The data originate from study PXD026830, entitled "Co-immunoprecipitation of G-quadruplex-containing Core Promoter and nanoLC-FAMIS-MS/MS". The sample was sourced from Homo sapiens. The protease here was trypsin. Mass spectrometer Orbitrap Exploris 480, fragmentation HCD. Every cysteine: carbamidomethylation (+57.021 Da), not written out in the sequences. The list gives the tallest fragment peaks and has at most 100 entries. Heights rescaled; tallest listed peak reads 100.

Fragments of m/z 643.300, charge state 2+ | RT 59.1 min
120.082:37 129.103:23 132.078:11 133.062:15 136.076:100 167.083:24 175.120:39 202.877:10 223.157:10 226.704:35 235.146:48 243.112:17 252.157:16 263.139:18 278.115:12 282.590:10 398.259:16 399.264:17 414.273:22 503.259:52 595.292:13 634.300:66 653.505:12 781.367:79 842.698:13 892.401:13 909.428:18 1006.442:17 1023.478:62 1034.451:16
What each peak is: 120.082 imm(F); 136.076 imm(Y); 175.120 y_1; 235.146 a_2; 243.112 NQ internal; 263.139 b_2; 278.115 YN internal; 503.259 y_5; 634.300 y_6; 781.367 y_7; 892.401 y_8-NH3; 909.428 y_8; 1006.442 y_9-NH3; 1023.478 y_9
Match: VYNQFMGGVDR, 90%
Elemental formula: C56H84N16O17S
Calculated monoisotopic mass: 1284.5921 Da
Intensity explained: 69%
Cleavages seen: 6 of 10
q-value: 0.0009
Stretches of unproven order: V1-Y2, G7-D10